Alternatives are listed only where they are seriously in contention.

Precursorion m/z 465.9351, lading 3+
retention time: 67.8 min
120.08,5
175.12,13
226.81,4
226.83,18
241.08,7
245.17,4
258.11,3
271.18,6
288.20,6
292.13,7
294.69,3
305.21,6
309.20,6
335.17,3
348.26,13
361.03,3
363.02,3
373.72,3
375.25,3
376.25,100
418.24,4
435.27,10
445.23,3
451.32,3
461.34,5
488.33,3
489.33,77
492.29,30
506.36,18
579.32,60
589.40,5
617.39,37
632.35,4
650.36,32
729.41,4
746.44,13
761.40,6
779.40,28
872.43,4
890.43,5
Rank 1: [TMTpro]-ALQEASGFIR - very strong, 99%
Mods: a TMTpro tag on the N-terminus
Monoisotopic mass: 1394.7843 Da
Precursor error: -0.6 ppm
Matched intensity: 85%
Cleavages seen: 9 of 9
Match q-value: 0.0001
Neutral mass: 1394.783 Da
Identified fragments:
imm F 120.08
y1 175.12
internal-QE 258.11
y2-NH3 271.18
y2 288.20
internal-SGF 292.13
intact tag 305.21
a1 348.26
b1 376.25
y3-NH3 418.24
y3 435.27
y8-H2O²⁺ 445.23
a2 461.34
b2 489.33
y4 492.29
y5 579.32
a3 589.40
b3 617.39
y6-H2O 632.35
y6 650.36
b4-NH3 729.41
b4 746.44
y7-H2O 761.40
y7 779.40
y8-NH3 890.43

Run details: The protease here was trypsin. Spectra were acquired on Orbitrap Fusion Lumos.